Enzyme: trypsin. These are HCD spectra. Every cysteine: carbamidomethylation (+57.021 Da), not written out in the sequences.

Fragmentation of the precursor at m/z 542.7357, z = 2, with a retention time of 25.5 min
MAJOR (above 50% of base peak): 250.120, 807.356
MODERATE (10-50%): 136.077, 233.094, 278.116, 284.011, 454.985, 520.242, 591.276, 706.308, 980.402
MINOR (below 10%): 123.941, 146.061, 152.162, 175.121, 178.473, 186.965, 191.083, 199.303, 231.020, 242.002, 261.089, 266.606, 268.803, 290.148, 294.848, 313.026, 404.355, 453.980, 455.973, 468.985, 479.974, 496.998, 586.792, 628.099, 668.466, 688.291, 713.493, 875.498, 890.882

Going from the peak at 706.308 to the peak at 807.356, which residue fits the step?
The difference is 101.048, which corresponds to threonine (T), residue mass 101.048.

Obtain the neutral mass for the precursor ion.
Applying (m/z − 1.00728) × 2 yields 1083.457 Da.

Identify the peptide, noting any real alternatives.
NYTDATEDR
Estimated confidence: confident

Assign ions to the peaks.
175.121 = y1 | 290.148 = y2 | 520.242 = y4 | 591.276 = y5 | 706.308 = y6 | 807.356 = y7 | 278.116 = b2 | 688.291 = y6-H2O | 261.089 = b2-NH3 | 250.120 = a2 | 136.077 = imm(Y)

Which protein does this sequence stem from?
Dynein regulatory complex subunit 2 (CCDC65, Q8IXS2), residues 232 to 240.

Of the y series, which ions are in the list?
y1, y2, y4, y5, y6 and y7.